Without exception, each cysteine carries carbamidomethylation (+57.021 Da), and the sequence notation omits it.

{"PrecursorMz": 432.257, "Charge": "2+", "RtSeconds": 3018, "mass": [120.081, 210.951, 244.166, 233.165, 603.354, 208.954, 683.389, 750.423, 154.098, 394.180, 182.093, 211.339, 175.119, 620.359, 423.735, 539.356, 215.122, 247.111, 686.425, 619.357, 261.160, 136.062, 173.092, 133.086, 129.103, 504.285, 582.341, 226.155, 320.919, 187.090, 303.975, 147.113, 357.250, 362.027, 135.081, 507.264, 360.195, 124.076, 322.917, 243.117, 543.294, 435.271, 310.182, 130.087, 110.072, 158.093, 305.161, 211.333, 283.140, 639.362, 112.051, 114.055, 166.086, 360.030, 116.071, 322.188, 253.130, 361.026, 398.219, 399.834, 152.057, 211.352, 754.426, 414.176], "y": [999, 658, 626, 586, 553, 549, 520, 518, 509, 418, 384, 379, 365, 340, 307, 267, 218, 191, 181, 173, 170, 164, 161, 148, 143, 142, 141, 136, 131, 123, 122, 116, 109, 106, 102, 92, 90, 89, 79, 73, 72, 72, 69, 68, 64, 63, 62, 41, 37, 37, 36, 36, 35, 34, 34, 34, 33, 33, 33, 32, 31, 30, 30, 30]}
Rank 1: IFVM[Oxidation]IPK (high)
Monoisotopic mass: 862.4986 Da; Explained intensity: 43%; Cleavages seen: 6 of 6; Source protein: RNA-binding protein 45 (Rbm45, Q8BHN5); Protein positions: 123-129; Protein's organism: Mus musculus; Measured neutral mass: 862.499 Da; Order not shown by the fragments: none
Interpreted peaks:
* 120.081 = imm F
* 244.166 = y2
* 233.165 = a2
* 603.354 = y5
* 750.423 = y6
* 394.180 = int. FVM[Oxidation]
* 539.356 = y5-CH4SO
* 686.425 = y6-CH4SO
* 261.160 = b2
* 129.103 = y1-H2O
* 504.285 = y4
* 226.155 = y2-H2O
* 147.113 = y1
* 357.250 = y3
* 507.264 = b4
* 360.195 = int. VM[Oxidation]I
* 130.087 = y1-NH3

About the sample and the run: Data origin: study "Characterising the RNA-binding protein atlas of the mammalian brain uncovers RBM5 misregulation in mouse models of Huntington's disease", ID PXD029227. The sample was prepared from Mus musculus. Conditions of this sample: material: brain hemisphere dissociated cells; genotype: wild type (R6/2 littermate); treatment: UV cross-linked (254 nm); extract: oligo(dT) pull-down of RNA-bound peptides; method: Q Exactive HF, C18 nanoLC, DDA. The sample was digested using trypsin. MS2 fragmentation method: HCD.